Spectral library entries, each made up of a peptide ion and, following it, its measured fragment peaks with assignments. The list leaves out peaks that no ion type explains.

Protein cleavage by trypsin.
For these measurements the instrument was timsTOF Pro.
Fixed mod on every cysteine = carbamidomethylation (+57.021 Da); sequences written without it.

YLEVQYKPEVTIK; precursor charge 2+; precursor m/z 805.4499
- m/z=215.139 | int=3 | assignment=internal TI
- m/z=249.158 | int=5 | assignment=a2+
- m/z=277.154 | int=5 | assignment=b2+
- m/z=357.177 | int=3 | assignment=internal EVQ
- m/z=361.239 | int=2 | assignment=y3+
- m/z=406.199 | int=17 | assignment=b3+
- m/z=460.313 | int=4 | assignment=y4+
- m/z=505.273 | int=2 | assignment=b4+
- m/z=519.290 | int=3 | assignment=internal VQYK
- m/z=544.310 | int=4 | assignment=y9-H2O++
- m/z=589.354 | int=3 | assignment=y5+
- m/z=602.857 | int=3 | assignment=y10++
- m/z=615.302 | int=2 | assignment=b5-H2O+
- m/z=633.323 | int=19 | assignment=b5+
- m/z=658.357 | int=3 | assignment=y11-H2O++
- m/z=667.347 | int=4 | assignment=b11-NH3++
- m/z=668.403 | int=5 | assignment=y6-H2O+
- m/z=686.409 | int=22 | assignment=y6+
- m/z=796.389 | int=3 | assignment=b6+
- m/z=796.938 | int=4 | assignment=precursor-NH3++
- m/z=814.498 | int=8 | assignment=y7+
- m/z=977.564 | int=7 | assignment=y8+
- m/z=1021.539 | int=2 | assignment=b8+
- m/z=1105.630 | int=4 | assignment=y9+
- m/z=1106.625 | int=4 | assignment=y9+ isotope
- m/z=1204.690 | int=4 | assignment=y10+
- m/z=1249.641 | int=2 | assignment=b10+
- m/z=1333.738 | int=16 | assignment=y11+
- m/z=1446.827 | int=14 | assignment=y12+
- m/z=1609.881 | int=100 | assignment=precursor+
Certainty: very strong, 99%

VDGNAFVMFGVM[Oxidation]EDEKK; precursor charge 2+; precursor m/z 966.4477
- m/z=358.136 | int=3 | assignment=internal DGNA
- m/z=368.161 | int=2 | assignment=b4-H2O+
- m/z=404.247 | int=3 | assignment=y3+
- m/z=457.202 | int=8 | assignment=b5+
- m/z=519.274 | int=5 | assignment=y4+
- m/z=576.276 | int=12 | assignment=a6+
- m/z=586.263 | int=3 | assignment=b6-H2O+
- m/z=587.243 | int=14 | assignment=b6-NH3+
- m/z=604.270 | int=10 | assignment=b6+
- m/z=648.317 | int=5 | assignment=y5+
- m/z=686.316 | int=8 | assignment=b7-NH3+
- m/z=703.336 | int=8 | assignment=b7+
- m/z=795.355 | int=4 | assignment=y6+
- m/z=827.401 | int=3 | assignment=y15-CH4SO++
- m/z=859.403 | int=10 | assignment=y15++
- m/z=887.442 | int=9 | assignment=y8-CH4SO+
- m/z=894.432 | int=2 | assignment=y7+
- m/z=933.438 | int=13 | assignment=y8-H2O+
- m/z=951.455 | int=4 | assignment=y8+
- m/z=1034.517 | int=6 | assignment=y9-CH4SO+
- m/z=1098.512 | int=5 | assignment=y9+
- m/z=1229.551 | int=22 | assignment=y10+
- m/z=1264.617 | int=3 | assignment=y11-CH4SO+
- m/z=1328.622 | int=10 | assignment=y11+
- m/z=1475.690 | int=4 | assignment=y12+
- m/z=1546.734 | int=5 | assignment=y13+
- m/z=1931.882 | int=100 | assignment=precursor+
Certainty: very strong, 99%